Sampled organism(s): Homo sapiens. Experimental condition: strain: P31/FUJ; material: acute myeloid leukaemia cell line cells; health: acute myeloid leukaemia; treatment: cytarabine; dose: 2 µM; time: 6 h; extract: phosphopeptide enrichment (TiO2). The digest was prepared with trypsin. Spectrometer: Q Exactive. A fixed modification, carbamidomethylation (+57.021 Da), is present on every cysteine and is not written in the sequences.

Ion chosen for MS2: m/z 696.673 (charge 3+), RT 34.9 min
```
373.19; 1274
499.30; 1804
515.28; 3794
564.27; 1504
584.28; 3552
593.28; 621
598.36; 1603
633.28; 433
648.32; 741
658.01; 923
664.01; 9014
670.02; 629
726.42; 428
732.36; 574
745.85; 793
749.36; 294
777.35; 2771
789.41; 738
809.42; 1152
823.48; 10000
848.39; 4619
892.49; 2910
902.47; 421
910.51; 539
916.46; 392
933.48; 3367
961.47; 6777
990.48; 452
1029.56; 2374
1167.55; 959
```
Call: RTDGFAEAIHS[Phospho]PQVAGVPR - 0.99
Formula: C87H139N28O30P
Calculated mass: 2086.9950 Da
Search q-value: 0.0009
Source protein: Nucleoprotein TPR (TPR, P12270)
Residues: 2145-2163
Taxon: Homo sapiens
Precursor neutral mass: 2086.997 Da
Stretches of unproven order: R1-D3, G4-A6, A15-R19
Ion assignments:
373.19 b(3)
499.30 y(5)
515.28 y(10)-H3PO4^2+
564.27 y(10)^2+
584.28 b(11)-H3PO4^2+
598.36 y(6)
633.28 b(11)^2+
648.32 b(6)
664.01 precursor-H3PO4^3+
726.42 y(7)
749.36 a(7)
777.35 b(7)
809.42 y(16)-H3PO4^2+
823.48 y(8)
848.39 b(8)
892.49 y(9)-H3PO4
933.48 a(9)
961.47 b(9)
990.48 y(9)
1029.56 y(10)-H3PO4
1167.55 b(11)-H3PO4